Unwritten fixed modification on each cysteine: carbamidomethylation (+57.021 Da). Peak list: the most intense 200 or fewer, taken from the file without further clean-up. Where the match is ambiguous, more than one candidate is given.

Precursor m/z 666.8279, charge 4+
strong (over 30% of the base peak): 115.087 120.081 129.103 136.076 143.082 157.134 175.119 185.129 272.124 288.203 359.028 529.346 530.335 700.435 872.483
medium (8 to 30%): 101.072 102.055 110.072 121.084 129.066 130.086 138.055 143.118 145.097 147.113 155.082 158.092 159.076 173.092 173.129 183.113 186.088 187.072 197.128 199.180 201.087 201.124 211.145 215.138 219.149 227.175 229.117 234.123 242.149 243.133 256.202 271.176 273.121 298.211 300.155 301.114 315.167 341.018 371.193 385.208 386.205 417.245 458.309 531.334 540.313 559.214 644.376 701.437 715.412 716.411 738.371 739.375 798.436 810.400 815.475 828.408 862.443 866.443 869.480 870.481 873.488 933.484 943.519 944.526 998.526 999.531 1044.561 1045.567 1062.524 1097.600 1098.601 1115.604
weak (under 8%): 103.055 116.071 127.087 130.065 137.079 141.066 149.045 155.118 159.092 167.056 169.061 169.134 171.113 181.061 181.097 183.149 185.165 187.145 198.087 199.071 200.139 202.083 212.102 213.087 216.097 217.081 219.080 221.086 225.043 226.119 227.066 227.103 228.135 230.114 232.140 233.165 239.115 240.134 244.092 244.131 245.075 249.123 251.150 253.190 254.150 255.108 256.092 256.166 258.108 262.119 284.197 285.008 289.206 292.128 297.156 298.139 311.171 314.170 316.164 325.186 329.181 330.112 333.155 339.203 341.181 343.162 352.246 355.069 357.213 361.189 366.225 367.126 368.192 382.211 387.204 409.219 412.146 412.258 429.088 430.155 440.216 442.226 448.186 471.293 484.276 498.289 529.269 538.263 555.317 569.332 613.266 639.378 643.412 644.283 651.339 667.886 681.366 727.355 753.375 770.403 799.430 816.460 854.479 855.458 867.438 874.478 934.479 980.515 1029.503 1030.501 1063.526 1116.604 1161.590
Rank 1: LALADAGDTVEDANFVEAM[+15.9949]ADAGILR, probability 0.99
Error: +2.9 ppm | Matched intensity: 33% | Cleavages seen: 16 of 25 | Protein: Leucine--tRNA ligase, cytoplasmic (LARS1, Q9P2J5) | Location: 741-766 | Protein's organism: Homo sapiens
Assignments:
mz,ion
120.08,imm F
175.12,y1
529.35,y5
288.20,y2
185.13,b2
157.13,a2
715.41,y7
998.53,y10-64
644.38,y6
102.06,imm E
458.31,y4
869.48,y9-64
1062.52,y10
1097.60,y11-64
158.09,y1-17
738.37,y14-18^2
298.21,b3
999.53,y10-64 M+1
300.16,internal-LAD
933.48,y9
828.41,b9
1098.60,y11-64 M+1
271.18,y2-17
870.48,y9-64 M+1
242.15,internal-AGI
716.41,y7 M+1
371.19,internal-ALAD
810.40,b9-18
301.11,internal-DAN
121.08,imm F M+1
862.44,y8
934.48,y9 M+1
284.20,internal-GIL
244.09,internal-DAG
256.17,internal-ALA
289.21,y2 M+1
727.36,b8
1063.53,y10 M+1
430.16,internal-EDAN
1161.59,y11
333.16,internal-ANF
484.28,b5
448.19,internal-DANF
555.32,b6
258.11,internal-ADA
361.19,internal-NFV

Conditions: Source organism: Homo sapiens. Digestion protease: trypsin. Dissociation method: HCD.